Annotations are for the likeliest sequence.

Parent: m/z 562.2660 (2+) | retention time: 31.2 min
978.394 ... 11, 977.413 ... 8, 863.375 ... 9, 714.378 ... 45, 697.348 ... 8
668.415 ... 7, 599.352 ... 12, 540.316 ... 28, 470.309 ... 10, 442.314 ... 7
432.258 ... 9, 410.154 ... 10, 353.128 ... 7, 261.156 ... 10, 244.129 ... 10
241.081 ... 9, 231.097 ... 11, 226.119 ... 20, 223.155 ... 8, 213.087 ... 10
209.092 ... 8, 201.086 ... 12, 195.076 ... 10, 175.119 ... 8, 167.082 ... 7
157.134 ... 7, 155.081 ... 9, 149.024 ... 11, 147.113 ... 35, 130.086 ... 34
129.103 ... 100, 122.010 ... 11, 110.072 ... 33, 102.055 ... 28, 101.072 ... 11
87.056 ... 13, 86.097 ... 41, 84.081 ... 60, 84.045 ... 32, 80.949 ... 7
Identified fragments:
84.045  imm. E-H2O
84.081  imm. K-NH3
86.097  imm. L/I
87.056  imm. N
102.055  imm. E
129.103  y1-H2O
130.086  y1-NH3
147.113  y1
244.129  y2-NH3
261.156  y2
410.154  y3
442.314  a4
470.309  b4
599.352  b5
697.348  b6-NH3
714.378  b6
863.375  b7
977.413  b8
ID: RTVIEDC(mmts)NK (0.99)
Molecular formula: C44H78N14O16S2; Theoretical neutral mass: 1122.5162 Da; Error: +1.1 ppm; Bond coverage: 5 of 8; Protein's organism: Homo sapiens; Measured neutral mass: 1122.517 Da; Residues whose order the peaks leave open: R1-I4

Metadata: The sample originates from Homo sapiens. The sample: material: nuclear extract of leukemia cells; extract: BRD4 immunopurification, on-bead digest. The digest was prepared with trypsin. Peptides were fragmented with HCD and the spectra were recorded on Q Exactive.